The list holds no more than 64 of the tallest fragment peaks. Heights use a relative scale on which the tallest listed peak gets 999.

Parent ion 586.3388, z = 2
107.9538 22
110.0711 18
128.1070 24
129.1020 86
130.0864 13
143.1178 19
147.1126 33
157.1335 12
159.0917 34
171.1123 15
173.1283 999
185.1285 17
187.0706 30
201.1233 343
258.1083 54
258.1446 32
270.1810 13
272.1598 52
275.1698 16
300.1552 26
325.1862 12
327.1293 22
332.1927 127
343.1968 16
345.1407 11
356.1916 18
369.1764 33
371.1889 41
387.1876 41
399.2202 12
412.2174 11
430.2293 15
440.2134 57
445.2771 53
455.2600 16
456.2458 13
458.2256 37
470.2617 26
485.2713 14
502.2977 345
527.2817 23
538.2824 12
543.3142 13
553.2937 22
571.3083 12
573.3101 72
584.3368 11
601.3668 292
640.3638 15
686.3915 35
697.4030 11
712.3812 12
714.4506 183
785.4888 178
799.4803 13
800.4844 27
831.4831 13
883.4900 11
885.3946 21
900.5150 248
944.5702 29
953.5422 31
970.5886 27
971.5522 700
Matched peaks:
y1	147.1126
y2	275.1698
y3	332.1927
y4	445.2771
y5	502.2977
y6	601.3668
y7	714.4506
y8	785.4888
y9	900.5150
y10	971.5522
b2	201.1233
b3	272.1598
b4	387.1876
b5	458.2256
b6	571.3083
y1-H2O	129.1020
y1-NH3	130.0864
y2-NH3	258.1446
y5-NH3	485.2713
y6-NH3	584.3368
y9-NH3	883.4900
y10-H2O	953.5422
b4-H2O	369.1764
b5-H2O	440.2134
b6-H2O	553.2937
a2	173.1283
a5	430.2293
a6	543.3142
int. GL-CO	143.1178
int. IA-CO	157.1335
int. GL	171.1123
int. IA	185.1285
int. AD	187.0706
int. ADA	258.1083
int. LVG	270.1810
int. IAD	300.1552
int. GLGQ	356.1916
Putative peptide: SIADALVGLGQK
Confidence: very strong
Calculated mass: 1170.6608 Da | Backbone bonds with an ion: 10 of 11 | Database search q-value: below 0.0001 | From protein: DNA topoisomerase (ATP-hydrolyzing) (Amuc_0128, B2ULS8) | Position in protein: 65-76 | Species: Akkermansia muciniphila | Observed mass: 1170.663 Da | Order not fixed by the main ion series: S1-I2

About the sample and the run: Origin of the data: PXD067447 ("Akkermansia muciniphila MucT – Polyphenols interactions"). The sample was prepared from Akkermansia muciniphila ATCC BAA-835. Proteins were digested with trypsin. Fragmentation by HCD; spectra measured on Orbitrap Exploris 480.